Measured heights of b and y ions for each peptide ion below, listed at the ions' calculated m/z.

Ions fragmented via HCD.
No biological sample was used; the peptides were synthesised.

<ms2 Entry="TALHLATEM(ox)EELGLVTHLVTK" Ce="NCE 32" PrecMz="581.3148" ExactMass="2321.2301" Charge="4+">
<mz>147.113 173.092 248.160 286.176 323.203 347.229 349.713 399.248 419.227 423.235 455.790 460.313 484.300 492.745 495.938 536.319 540.842 557.266 596.313 597.372 605.364 607.356 621.787 669.885 678.329 679.694 698.420 708.404 741.068 763.382 797.488 837.446 858.448 910.572 967.594 984.482 1080.678 1113.525 1242.567</mz>
<RelativeIntensity>59 51 26 7 6 30 11 15 30 43 15 15 58 27 12 21 57 4 9 19 38 25 8 32 3 7 100 28 7 18 31 25 3 6 35 18 9 2 5</RelativeIntensity>
<ion>"y1" "b2" "y2" "b3" "y9^3" "y3" "y6^2" "y7^2" "b8^2" "b4" "y8^2" "y4" "y9^2" "b9^2" "y13^3" "b5" "y10^2" "b10^2" "y16^3" "y5" "y11^2" "b6" "b11^2" "y12^2" "b12^2" "y18^3" "y6" "b7" "y20^3" "b14^2" "y7" "b8" "y15^2" "y8" "y9" "b9" "y10" "b10" "b11"</ion>
</ms2>

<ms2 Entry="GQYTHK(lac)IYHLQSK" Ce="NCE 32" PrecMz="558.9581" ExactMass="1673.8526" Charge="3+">
<mz>147.113 186.087 234.145 306.677 349.151 362.203 388.208 444.751 475.287 532.264 544.809 600.793 612.346 613.338 657.336 663.862 721.365 745.394 775.410 888.494 900.457 1088.610 1225.669 1326.716</mz>
<RelativeIntensity>85 100 21 6 2 11 5 3 18 3 5 9 8 30 7 38 5 44 42 20 18 9 3 3</RelativeIntensity>
<ion>"y1" "b2" "y2" "y5^2" "b3" "y3" "y6^2" "y7^2" "y4" "b8^2" "y8^2" "b9^2" "y5" "y9^2" "b10^2" "y10^2" "b11^2" "y11^2" "y6" "y7" "b7" "y8" "y9" "y10"</ion>
</ms2>

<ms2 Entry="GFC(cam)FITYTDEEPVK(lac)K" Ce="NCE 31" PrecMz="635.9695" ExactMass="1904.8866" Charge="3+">
<mz>147.113 205.097 272.179 347.229 365.128 401.221 446.297 512.196 543.350 625.280 641.314 672.393 801.435 916.462 1017.510 1180.573 1281.621 1394.705</mz>
<RelativeIntensity>20 18 28 51 21 1 11 1 100 1 2 15 20 26 24 7 5 2</RelativeIntensity>
<ion>"y1" "b2" "y4^2" "y2" "b3" "y6^2" "y3" "b4" "y4" "b5" "y10^2" "y5" "y6" "y7" "y8" "y9" "y10" "y11"</ion>
</ms2>

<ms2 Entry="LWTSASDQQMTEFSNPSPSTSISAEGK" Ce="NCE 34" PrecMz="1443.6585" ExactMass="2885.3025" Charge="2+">
<mz>147.113 204.134 300.171 333.177 401.218 404.214 491.246 604.330 691.362 792.410 976.495 1063.527 1160.579 1274.622 1361.654 1508.723</mz>
<RelativeIntensity>6 16 13 14 7 10 51 12 21 14 100 10 79 15 11 12</RelativeIntensity>
<ion>"y1" "y2" "b2" "y3" "b3" "y4" "y5" "y6" "y7" "y8" "y10" "y11" "y12" "y13" "y14" "y15"</ion>
</ms2>

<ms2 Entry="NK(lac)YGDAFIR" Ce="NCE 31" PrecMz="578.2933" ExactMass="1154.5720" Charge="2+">
<mz>175.119 288.203 311.171 315.166 421.214 435.271 478.230 491.237 506.309 521.272 535.251 621.336 650.278 678.357 721.315 841.420 868.384 981.468 1041.536</mz>
<RelativeIntensity>19 6 1 72 1 6 12 1 37 5 1 9 1 69 1 100 1 1 1</RelativeIntensity>
<ion>"y1" "y2" "y5^2" "b2" "y7^2" "y3" "b3" "b8^2" "y4" "y8^2" "b4" "y5" "b5" "y6" "b6" "y7" "b7" "b8" "y8"</ion>
</ms2>